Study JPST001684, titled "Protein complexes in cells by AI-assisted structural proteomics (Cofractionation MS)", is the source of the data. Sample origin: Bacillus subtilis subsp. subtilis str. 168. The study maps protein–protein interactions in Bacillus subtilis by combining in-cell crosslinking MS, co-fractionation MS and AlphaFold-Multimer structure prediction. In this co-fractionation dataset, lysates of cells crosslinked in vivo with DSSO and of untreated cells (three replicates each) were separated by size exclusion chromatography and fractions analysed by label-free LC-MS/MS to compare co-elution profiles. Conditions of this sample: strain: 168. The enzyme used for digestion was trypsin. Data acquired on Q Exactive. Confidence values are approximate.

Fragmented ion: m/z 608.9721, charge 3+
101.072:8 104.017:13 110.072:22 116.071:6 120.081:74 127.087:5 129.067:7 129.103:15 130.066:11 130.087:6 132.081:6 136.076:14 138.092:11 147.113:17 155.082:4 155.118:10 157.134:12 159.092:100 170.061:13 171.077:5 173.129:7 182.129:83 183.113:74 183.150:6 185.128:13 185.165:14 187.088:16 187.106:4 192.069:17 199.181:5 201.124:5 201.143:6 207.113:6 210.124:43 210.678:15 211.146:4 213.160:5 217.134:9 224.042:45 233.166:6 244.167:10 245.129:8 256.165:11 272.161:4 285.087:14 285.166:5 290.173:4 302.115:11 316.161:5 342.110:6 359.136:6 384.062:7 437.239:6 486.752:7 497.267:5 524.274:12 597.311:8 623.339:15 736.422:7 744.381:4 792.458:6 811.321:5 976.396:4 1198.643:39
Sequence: TDGTHSETFIIVSFE[Methyl]K - 0.40
Neutral mass: 1823.894 Da
Labelled peaks:
101.072 8 ?
104.017 13 ?
110.072 22 imm. H
116.071 6 ?
120.081 74 imm. F
127.087 5 ?
129.067 7 ?
129.103 15 y1-H2O
130.066 11 ?
130.087 6 y1-NH3
132.081 6 ?
136.076 14 ?
138.092 11 ?
147.113 17 y1
155.082 4 ?
155.118 10 ?
157.134 12 ?
159.092 100 ?
170.061 13 ?
171.077 5 ?
173.129 7 ?
182.129 83 ?
183.113 74 ?
183.150 6 ?
185.128 13 ?
185.165 14 ?
187.088 16 ?
187.106 4 ?
192.069 17 ?
199.181 5 ?
201.124 5 ?
201.143 6 ?
207.113 6 ?
210.124 43 ?
210.678 15 ?
211.146 4 ?
213.160 5 ?
217.134 9 ?
224.042 45 ?
233.166 6 ?
244.167 10 ?
245.129 8 ?
256.165 11 ?
272.161 4 y2-H2O
285.087 14 ?
285.166 5 ?
290.173 4 y2
302.115 11 ?
316.161 5 ?
342.110 6 ?
359.136 6 ?
384.062 7 ?
437.239 6 y3
486.752 7 ?
497.267 5 ?
524.274 12 y4
597.311 8 ?
623.339 15 y5
736.422 7 y6
744.381 4 ?
792.458 6 ?
811.321 5 b8-H2O
976.396 4 b9
1198.643 39 ?